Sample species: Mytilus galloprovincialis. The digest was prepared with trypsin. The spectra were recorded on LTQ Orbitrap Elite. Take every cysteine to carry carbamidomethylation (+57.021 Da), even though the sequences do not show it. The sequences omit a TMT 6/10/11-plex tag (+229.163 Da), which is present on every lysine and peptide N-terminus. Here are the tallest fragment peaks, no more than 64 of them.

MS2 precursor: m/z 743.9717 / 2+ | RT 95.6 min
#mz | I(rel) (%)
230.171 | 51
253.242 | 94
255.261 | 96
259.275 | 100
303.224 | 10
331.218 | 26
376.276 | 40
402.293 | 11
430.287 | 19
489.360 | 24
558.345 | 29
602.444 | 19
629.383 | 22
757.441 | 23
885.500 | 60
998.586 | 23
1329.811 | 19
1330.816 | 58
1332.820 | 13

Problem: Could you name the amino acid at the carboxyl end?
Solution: Lysine, symbol K.

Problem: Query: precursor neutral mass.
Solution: First m/z − 1.00728, then × 2: 1485.929 Da.

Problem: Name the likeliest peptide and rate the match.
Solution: TVQAQQIIK - near certain

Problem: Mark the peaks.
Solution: 230.171 (cleaved tag) | 303.224 (a(1)) | 331.218 (b(1)) | 376.276 (y(1)) | 402.293 (a(2)) | 430.287 (b(2)) | 489.360 (y(2)) | 558.345 (b(3)) | 602.444 (y(3)) | 629.383 (b(4)) | 757.441 (b(5)) | 885.500 (b(6)) | 998.586 (b(7))

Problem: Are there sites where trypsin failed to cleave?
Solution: No missed sites.

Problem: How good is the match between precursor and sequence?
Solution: Taking 743.9715 as the calculated m/z, the error equals +0.3 ppm.